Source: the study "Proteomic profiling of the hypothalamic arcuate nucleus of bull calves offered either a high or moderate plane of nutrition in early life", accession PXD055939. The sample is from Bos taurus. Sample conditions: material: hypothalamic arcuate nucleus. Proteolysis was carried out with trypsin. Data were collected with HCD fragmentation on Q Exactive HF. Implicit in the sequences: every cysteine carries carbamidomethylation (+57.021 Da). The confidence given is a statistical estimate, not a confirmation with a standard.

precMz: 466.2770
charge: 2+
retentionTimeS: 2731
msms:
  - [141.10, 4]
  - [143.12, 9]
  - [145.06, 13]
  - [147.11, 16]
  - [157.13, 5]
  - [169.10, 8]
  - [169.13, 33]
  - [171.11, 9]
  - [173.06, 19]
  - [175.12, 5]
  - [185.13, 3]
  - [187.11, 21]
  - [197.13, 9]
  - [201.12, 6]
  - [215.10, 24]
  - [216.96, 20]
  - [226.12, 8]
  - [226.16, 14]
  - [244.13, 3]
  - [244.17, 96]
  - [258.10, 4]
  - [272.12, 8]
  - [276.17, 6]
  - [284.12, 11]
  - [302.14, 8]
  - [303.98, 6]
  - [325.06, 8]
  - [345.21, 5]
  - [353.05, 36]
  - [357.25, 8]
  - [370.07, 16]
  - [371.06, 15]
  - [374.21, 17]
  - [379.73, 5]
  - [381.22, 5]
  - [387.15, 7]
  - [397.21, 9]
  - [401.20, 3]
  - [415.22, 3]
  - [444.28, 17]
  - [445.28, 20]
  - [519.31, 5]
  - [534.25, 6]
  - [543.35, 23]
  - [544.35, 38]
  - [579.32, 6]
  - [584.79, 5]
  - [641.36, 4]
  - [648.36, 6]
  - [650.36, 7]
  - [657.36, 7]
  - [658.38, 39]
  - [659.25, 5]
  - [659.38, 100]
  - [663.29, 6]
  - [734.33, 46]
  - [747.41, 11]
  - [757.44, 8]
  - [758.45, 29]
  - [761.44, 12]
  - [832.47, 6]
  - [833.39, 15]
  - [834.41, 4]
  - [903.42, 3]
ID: VALELSTAK (prob. 0.90)
Chemical formula: C41H74N10O14; Theoretical neutral mass: 930.5386 Da; Mass error: +0.9 ppm; Explained intensity: 8%; Taxon: Bos taurus; Order not shown by the fragments: L5-A8
Identified fragments: 143.12 a2 | 147.11 y1 | 171.11 b2 | 201.12 y2-NH3 | 381.22 y7++ | 519.31 y5 | 648.36 y6 | 761.44 y7 | 832.47 y8